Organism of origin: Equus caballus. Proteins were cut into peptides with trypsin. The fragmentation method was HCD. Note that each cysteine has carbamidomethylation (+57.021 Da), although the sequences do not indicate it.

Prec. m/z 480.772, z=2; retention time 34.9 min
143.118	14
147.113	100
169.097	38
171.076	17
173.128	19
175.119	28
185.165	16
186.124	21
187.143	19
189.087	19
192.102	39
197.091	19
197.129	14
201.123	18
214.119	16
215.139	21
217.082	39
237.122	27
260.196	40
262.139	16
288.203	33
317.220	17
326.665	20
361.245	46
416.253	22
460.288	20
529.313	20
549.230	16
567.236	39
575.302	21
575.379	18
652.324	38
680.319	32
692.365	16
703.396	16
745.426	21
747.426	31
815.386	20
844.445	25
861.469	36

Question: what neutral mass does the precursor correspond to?
From (m/z − 1.00728) × 2 we get 959.529 Da.

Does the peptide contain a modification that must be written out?
Nope.

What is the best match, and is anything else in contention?
VNGDTITIK
How sure: 0.99

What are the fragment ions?
y(1) (147.113) | a(2) (186.124) | b(2)-NH3 (197.091) | b(2) (214.119) | y(2) (260.196) | y(3) (361.245) | y(5) (575.379) | y(7) (747.426) | y(8)-NH3 (844.445) | y(8) (861.469)

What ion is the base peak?
m/z 147.113 is labelled y(1), which refers to the last residue (K), charge 1+.

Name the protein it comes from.
Fatty acid binding protein 3 (FABP3, F6Q6W4), residues 45 to 53; the same sequence is also encoded elsewhere (other genes: 1).

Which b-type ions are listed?
b2.